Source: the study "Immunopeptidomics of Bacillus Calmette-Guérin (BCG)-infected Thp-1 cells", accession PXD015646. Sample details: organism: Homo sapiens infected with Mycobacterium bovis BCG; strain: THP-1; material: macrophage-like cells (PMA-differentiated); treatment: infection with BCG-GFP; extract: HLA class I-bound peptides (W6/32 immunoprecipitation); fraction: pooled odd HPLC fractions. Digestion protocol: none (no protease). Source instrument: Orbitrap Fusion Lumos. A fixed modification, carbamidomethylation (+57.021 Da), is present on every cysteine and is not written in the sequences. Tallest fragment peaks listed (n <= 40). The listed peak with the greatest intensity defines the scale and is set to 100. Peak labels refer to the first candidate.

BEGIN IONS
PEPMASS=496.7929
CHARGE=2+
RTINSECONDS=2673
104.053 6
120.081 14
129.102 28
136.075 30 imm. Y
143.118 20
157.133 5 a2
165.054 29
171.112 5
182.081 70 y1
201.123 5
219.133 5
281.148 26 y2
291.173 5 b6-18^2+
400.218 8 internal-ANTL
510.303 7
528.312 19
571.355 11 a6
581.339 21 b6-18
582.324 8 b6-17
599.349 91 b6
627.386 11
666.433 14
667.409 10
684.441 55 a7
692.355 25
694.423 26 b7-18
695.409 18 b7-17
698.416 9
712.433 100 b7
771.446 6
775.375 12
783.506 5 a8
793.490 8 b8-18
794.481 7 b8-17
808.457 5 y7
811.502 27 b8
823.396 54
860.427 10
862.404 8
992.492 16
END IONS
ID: LAKANTLVY
Match probability: 0.99
Mods: none | Share of listed intensity explained: 63% | Cleavages seen: 4 of 8 | Observed mass: 991.571 Da | Order not fixed by the main ion series: L1-A2, K3-T6